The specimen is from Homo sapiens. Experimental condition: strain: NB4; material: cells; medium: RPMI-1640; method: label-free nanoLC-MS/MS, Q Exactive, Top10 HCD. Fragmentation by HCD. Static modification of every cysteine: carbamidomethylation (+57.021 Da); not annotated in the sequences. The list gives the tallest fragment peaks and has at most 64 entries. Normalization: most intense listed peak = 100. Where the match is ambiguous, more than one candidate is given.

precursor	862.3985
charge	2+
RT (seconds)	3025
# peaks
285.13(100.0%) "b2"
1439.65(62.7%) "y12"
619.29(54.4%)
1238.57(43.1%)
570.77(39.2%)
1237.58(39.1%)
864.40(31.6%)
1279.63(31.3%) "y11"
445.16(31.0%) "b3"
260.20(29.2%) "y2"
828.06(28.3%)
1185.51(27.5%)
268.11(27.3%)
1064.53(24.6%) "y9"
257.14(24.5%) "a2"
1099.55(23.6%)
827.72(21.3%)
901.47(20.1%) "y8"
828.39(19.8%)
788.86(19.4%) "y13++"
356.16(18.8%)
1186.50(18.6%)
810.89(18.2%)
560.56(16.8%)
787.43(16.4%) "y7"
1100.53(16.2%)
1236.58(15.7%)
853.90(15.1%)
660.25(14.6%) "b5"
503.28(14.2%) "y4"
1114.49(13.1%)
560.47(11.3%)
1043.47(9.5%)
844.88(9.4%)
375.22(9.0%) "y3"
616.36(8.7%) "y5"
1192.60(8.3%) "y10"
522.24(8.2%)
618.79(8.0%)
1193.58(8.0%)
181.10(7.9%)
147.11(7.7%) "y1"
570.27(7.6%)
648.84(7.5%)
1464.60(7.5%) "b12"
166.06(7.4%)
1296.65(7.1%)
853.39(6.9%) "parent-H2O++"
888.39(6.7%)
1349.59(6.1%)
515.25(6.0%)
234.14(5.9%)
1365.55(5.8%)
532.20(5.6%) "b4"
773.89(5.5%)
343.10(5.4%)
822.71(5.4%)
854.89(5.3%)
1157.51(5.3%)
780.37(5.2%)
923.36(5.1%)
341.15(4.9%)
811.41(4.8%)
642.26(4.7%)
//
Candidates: {"FHCSQYNGNLQDLK": "very high, 99%"}
Molecular formula: C74H110N22O24S; Mass error: +2.3 ppm; Share of listed intensity explained: 40%; Bond coverage: 12 of 13; Protein: Cold shock domain-containing protein E1 (CSDE1, O75534); Order not shown by the fragments: G8-N9